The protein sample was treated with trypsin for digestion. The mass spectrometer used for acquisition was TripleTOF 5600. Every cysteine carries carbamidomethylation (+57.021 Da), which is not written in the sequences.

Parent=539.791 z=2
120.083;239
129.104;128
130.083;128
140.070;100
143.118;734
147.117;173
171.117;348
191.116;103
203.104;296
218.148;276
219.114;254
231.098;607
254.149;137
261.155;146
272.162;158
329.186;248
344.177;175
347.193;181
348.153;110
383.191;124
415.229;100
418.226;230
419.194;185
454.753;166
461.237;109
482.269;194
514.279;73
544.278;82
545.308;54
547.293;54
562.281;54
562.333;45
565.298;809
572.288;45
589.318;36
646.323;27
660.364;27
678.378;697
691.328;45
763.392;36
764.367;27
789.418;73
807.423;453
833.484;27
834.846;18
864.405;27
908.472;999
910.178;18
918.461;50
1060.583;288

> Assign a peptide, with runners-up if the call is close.
AVTEIFAEAK
Estimated confidence: very high

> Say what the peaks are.
y8 (908.472); y5 (565.298); a2 (143.118); y6 (678.378); int. TE (231.098); y7 (807.423); int. TE-CO (203.104); y2 (218.148); int. FA (219.114); y3-H2O (329.186); immonium F (120.083); y4 (418.226); int. FAEA (419.194); y3 (347.193); b3 (272.162); b3-H2O (254.149); b4-H2O (383.191); int. FAE (348.153); int. EIFA (461.237); int. FA-CO (191.116); b5 (514.279); y7-H2O (789.418); y5-H2O (547.293); y6-H2O (660.364)